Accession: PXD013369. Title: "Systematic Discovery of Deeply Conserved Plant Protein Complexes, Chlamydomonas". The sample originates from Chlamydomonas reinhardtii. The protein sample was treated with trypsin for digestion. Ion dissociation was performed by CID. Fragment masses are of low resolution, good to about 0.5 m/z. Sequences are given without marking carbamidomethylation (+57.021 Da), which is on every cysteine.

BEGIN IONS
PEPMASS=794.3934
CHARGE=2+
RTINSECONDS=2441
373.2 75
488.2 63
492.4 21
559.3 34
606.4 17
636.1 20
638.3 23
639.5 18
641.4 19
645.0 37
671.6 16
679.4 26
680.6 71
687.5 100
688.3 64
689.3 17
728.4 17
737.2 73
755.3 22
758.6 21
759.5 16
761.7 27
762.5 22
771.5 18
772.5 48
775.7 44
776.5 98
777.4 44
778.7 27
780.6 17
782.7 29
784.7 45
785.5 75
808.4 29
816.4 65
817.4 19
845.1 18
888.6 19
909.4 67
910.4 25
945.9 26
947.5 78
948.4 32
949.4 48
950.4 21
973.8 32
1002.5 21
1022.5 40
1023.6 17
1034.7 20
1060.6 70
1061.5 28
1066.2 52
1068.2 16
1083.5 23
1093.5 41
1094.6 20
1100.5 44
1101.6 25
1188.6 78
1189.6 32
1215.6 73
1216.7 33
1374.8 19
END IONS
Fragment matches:
mz,ion
373.2,y3 +PTR
488.2,y4 +D
559.3,y5 +A
816.4,y7 +QE
947.5,y8 +M
1060.6,y9 +L
1188.6,y10 +Q
1374.8,y12 +SV
641.4,b6
772.5,b7 +M
1100.5,b10 +QEA
1215.6,b11 +D
755.3,b7-NH3
1083.5,b10-NH3
785.5,p-H2O(2+)
817.4,y7 13C
948.4,y8 13C
1061.5,y9 13C
1101.6,b10 13C
1189.6,y10 13C
1216.7,b11 13C
Leading candidate: VNSVQLMQEADPTR (0.99)
PTMs: none
Explained intensity: 40%
Cleavages seen: 8 of 13
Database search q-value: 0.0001
Protein: Uncharacterized protein (CHLRE_08g367300v5, A0A2K3DGY3)
Location: 230-243
Observed mass: 1586.772 Da